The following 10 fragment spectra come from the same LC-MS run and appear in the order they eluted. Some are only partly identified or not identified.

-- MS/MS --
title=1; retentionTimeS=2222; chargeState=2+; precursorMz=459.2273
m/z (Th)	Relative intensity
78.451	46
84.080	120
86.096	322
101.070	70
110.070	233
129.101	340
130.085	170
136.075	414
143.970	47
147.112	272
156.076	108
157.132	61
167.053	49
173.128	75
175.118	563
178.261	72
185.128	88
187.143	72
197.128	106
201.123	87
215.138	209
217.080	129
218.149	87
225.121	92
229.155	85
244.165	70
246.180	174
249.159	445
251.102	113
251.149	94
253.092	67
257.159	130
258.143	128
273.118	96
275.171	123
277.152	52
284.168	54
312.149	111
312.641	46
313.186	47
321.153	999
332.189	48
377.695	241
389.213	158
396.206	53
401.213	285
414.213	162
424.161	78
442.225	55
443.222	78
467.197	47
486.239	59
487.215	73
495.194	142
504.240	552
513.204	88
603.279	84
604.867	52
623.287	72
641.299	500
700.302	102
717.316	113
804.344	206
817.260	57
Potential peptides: {"YLHN(deam)GNAK": 0.98}
Assigned peaks: y1 147.112, y2 218.149, y3 332.189, y4 389.213, y5 504.240, y6 641.299, y6^2 321.153, y7^2 377.695, b2 277.152, b3 414.213, b6 700.302, y1-18 129.101, y1-17 130.085, y2-17 201.123, y5-17 487.215, y6-17^2 312.641, b3-18 396.206, a2 249.159, int(LH) 251.149, int(HN(deam)) 253.092, K-17 immonium 84.080, L/I immonium 86.096, H immonium 110.070, Y immonium 136.075

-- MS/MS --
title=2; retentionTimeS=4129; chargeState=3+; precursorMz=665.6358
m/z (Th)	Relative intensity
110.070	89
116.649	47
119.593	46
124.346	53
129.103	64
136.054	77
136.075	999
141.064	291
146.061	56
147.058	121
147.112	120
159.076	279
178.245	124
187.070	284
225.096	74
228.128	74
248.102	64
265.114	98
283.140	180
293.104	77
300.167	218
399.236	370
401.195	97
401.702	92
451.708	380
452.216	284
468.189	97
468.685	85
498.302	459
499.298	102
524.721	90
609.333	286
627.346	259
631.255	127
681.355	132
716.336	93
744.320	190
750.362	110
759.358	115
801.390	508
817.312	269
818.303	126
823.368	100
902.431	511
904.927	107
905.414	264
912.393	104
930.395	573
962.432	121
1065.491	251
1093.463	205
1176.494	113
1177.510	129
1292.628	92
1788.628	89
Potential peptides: {"ADYESHNLYTC[+71.0371]EVVH[+15.9949]K": 0.40}
Assigned peaks: y1 147.112, y2 300.167, y3 399.236, y4 498.302, y5 627.346, y6 801.390, y6^2 401.195, y7 902.431, y8 1065.491, y10 1292.628, y14^2 904.927, y15^2 962.432, b2 187.070, b7 817.312, b8 930.395, b9 1093.463, y1-18 129.103, y2-17 283.140, y5-18 609.333, y12-17^2 750.362, b8-18 912.393, b10-18 1176.494, a2 159.076, int(SH) 225.096, H immonium 110.070, Y immonium 136.075

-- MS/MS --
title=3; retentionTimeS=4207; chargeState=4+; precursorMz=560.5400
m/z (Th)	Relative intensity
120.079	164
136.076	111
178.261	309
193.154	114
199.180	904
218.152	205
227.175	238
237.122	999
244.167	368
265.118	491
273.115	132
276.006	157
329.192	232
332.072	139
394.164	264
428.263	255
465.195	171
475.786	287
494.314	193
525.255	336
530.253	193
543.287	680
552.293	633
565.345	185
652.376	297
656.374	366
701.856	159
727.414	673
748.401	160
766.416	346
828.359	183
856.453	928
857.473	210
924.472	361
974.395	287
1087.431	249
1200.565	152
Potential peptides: {"LIFNNTSHSEGISANSAIHPK isolated at M+2": 0.90}
Assigned peaks: y2 244.167, y4 494.314, y5 565.345, y6 652.376, y7 766.416, y9 924.472, b2 227.175, b11 1200.565, y7-18 748.401, a2 199.180, F immonium 120.079

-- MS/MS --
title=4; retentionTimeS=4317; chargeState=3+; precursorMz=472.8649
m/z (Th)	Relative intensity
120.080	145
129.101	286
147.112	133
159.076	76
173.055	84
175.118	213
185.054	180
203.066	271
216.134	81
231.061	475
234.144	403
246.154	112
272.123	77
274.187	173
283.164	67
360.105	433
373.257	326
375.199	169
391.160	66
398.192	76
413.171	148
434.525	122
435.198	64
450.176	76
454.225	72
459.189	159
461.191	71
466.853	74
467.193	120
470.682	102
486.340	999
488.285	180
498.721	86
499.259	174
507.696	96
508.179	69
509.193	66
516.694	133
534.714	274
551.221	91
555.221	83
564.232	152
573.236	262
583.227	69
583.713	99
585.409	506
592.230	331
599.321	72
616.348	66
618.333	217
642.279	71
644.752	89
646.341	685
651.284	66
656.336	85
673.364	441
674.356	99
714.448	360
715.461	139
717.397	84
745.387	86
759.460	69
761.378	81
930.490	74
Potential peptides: {"DGVLDSVTDQDSK and a calcium ion in place of two protons (+37.947 Da), position not fixed by the fragments": 0.90}
Assigned peaks: y1 147.112, y2 234.144, y8^2 459.189, y9^2 516.694, y10^2 573.236, y12^2 651.284, y12^3 434.525, b2 173.055, b3 272.123, y1-18 129.101, y2-18 216.134, y8-18^2 450.176, y9-18^2 507.696, y9-17^2 508.179, y10-18^2 564.232, y12-18^2 642.279, precursor-18^3 466.853, precursor-17^3 467.193

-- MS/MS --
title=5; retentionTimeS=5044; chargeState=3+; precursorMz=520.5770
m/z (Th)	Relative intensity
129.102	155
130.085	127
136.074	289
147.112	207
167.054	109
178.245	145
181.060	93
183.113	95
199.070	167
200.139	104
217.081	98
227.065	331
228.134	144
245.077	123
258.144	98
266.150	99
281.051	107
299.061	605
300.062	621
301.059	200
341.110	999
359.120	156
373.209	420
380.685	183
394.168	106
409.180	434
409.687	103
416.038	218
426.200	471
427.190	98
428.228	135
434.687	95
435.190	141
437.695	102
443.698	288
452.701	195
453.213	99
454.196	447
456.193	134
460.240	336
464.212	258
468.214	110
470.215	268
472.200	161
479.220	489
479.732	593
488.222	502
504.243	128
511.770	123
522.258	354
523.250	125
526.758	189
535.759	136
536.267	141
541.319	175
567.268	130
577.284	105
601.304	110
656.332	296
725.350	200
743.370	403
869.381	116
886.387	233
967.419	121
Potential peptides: no reliable match

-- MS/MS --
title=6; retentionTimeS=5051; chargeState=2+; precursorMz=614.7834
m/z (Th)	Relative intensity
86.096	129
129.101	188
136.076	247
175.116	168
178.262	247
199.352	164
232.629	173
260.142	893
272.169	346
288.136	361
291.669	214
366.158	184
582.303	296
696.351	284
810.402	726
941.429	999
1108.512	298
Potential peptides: {"C[+71.0371]LMNNFYPR": 0.90}
Assigned peaks: y1 175.116, y2 272.169, y4 582.303, y5 696.351, y6 810.402, y7 941.429, b2 288.136, a2 260.142, L/I immonium 86.096, Y immonium 136.076

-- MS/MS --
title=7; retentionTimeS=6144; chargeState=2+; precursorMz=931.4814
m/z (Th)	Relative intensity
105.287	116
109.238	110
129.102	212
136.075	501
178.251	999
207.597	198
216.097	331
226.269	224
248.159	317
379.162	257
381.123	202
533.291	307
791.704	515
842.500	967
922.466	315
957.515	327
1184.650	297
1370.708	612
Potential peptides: {"QSYIGENIDPLVELSGK": 0.90}
Assigned peaks: y5 533.291, y8 842.500, y9 957.515, y11 1184.650, y13 1370.708, b2 216.097, b3 379.162, y1-18 129.102, precursor-18^2 922.466, Y immonium 136.075

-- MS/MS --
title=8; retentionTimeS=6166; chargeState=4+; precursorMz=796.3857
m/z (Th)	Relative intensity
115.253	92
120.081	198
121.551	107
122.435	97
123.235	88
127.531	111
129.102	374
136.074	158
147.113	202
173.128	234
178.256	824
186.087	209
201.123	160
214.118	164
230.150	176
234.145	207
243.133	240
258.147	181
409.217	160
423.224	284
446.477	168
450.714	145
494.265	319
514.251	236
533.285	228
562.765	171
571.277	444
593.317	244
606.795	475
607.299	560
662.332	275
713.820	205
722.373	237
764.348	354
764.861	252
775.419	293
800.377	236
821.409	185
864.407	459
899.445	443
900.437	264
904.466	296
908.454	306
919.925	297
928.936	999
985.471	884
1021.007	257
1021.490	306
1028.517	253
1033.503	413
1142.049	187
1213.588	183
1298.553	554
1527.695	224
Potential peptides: {"FPM(ox)HVTAVQNAIESITKGDSMDAEVAFEK isolated at M+1": 0.98}
Assigned peaks: y1 147.113, y3 423.224, y4 494.265, y6 722.373, y12 1298.553, y13^2 713.820, y14 1527.695, y14^2 764.348, y16^2 864.407, y17^2 928.936, y18^2 985.471, y19^2 1021.007, y21^2 1142.049, b7 800.377, b8 899.445, b9^2 514.251, b10^2 571.277, b11^2 606.795, b19^2 1028.517, y1-18 129.102, y2-18 258.147, y17-18^2 919.925, b10-17^2 562.765, int(VT-28) 173.128, int(NA) 186.087, int(VT) 201.123, int(TK) 230.150, int(IE) 243.133, int(HVTA) 409.217, F immonium 120.081, b11^2 13C 607.299

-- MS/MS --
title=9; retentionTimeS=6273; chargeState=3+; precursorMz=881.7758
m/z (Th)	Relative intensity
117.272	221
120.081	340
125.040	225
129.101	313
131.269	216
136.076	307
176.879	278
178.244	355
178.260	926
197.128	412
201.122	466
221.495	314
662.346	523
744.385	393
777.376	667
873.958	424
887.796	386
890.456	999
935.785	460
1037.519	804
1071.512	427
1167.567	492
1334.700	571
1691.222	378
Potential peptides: {"IDKIDANYFNNPSLFIDLSGETR isolated at M+1": 0.60}
Assigned peaks: y6 662.346, y7 777.376, y8 890.456, y9 1037.519, y12 1334.700, a2 201.122, F immonium 120.081, Y immonium 136.076

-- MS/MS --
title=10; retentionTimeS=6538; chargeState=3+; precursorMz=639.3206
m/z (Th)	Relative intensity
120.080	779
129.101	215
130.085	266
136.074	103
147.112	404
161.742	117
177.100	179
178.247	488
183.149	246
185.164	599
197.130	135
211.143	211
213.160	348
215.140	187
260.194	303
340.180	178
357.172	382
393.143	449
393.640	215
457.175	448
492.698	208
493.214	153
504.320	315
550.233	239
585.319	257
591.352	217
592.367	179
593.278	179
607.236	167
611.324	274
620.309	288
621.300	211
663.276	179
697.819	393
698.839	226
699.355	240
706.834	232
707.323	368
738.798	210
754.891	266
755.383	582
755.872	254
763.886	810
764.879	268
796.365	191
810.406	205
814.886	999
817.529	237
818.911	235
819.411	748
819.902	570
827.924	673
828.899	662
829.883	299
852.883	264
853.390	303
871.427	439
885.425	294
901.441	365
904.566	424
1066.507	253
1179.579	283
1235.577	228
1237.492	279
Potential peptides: {"GGFQELDQVSLLSPFLK + a calcium ion in place of two protons (+37.947 Da) (site open)": 0.90}
Assigned peaks: y1 147.112, y2 260.194, y4 504.320, y5 591.352, y7 817.529, y8 904.566, y13^2 763.886, y14^2 827.924, y15^2 901.441, y1-18 129.101, y1-17 130.085, y13-18^2 754.891, y13-17^2 755.383, y14-18^2 818.911, y14-17^2 819.411, F immonium 120.080

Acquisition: Yeast (Saccharomyces cerevisiae) strains expressing HA-tagged Tom40 or a Tom40-18 variant were compared with a pdr5-deletion strain carrying the empty p426-ADH vector, four replicates each. The design likely probes proteins associated with the mitochondrial outer membrane translocase Tom40. Conditions of this sample: organism: Saccharomyces cerevisiae. Digestion was done with trypsin. Fragmentation mode: HCD.